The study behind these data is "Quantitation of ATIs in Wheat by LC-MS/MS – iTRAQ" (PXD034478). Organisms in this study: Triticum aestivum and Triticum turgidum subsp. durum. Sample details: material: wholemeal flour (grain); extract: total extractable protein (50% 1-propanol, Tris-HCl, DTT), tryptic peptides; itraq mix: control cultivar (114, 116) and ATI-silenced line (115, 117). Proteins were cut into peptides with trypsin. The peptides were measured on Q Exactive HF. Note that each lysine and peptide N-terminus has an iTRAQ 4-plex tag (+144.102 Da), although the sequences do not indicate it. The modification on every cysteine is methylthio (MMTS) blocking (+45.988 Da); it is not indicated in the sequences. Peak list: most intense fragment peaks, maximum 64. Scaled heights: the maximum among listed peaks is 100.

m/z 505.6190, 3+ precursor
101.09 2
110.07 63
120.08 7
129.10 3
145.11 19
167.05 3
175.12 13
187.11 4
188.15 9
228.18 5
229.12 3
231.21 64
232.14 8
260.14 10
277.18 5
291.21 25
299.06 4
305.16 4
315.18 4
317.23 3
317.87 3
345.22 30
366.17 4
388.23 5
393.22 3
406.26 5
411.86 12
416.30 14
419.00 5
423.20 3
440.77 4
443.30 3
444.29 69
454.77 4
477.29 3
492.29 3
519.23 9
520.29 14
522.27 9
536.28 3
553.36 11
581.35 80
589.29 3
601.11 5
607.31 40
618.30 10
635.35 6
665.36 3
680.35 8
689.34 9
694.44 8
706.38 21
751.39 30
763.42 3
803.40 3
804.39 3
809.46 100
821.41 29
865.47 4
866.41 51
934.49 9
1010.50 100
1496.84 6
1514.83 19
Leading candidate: SLVHLDVSDNK
ID confidence: confident
Could also be: nothing close
Modified residues: only the fixed ones; Bond coverage: 9 of 10; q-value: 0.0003; Order not fixed by the main ion series: D9-N10
Fragment assignments: b(6) = 809.46; b(4) = 581.35; b(3) = 444.29; imm. H = 110.07; y(4) = 607.31; b(2) = 345.22; y(6) = 821.41; y(1) = 291.21; y(5) = 706.38; precursor = 1514.83; whole tag = 145.11; a(3) = 416.30; y(3) = 520.29; a(4) = 553.36; y(7) = 934.49; b(5) = 694.44; b(1) = 232.14; y(2)-NH3 = 388.23; int HLD = 366.17; int VS = 187.11; b(7)²⁺ = 454.77; int LD = 229.12; a(2) = 317.23; y(6)-NH3 = 804.39; y(6)-H2O = 803.40; y(8)²⁺ = 536.28
Probably mixed in: DAGMVAFR, charge 2, m/z 505.76; its peaks: y(1) = 175.12; y(3) = 393.22; y(4) = 492.29; b(4) = 519.23; b(5) = 618.30; y(6) = 680.35; b(6) = 689.34; y(7) = 751.39